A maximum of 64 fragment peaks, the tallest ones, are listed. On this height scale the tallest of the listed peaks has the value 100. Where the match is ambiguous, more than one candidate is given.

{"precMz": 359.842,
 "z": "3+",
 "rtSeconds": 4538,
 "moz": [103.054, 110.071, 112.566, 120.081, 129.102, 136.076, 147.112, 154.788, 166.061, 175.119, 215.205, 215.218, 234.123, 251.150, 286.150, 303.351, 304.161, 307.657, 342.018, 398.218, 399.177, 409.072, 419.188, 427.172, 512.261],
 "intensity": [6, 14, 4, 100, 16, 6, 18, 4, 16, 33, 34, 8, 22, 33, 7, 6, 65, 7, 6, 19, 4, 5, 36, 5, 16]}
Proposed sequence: IHFNFDER - secure, 99%
Modified residues: none
Chemical formula: C49H68N14O14
Theoretical neutral mass: 1076.5039 Da
Source protein: phosphatidylserine decarboxylase (psd, B9L7H4)
Location: 193-200
Residues the ladder does not order: I1-H2
Interpreted peaks: {"120.081": "immonium F", "304.161": "y2", "419.188": "y3", "175.119": "y1", "251.150": "b2", "398.218": "b3", "512.261": "b4", "110.071": "immonium H", "286.150": "y2-H2O", "399.177": "int(HFN)"}

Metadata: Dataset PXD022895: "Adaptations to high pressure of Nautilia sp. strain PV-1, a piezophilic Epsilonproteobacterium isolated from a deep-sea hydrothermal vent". Sample species: Nautilia sp. PV-1. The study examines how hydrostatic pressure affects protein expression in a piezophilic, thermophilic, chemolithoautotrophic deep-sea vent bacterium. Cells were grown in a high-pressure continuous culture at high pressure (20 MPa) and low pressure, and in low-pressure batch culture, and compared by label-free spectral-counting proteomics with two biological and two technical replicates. Protease used: trypsin. These spectra were measured on Q Exactive HF.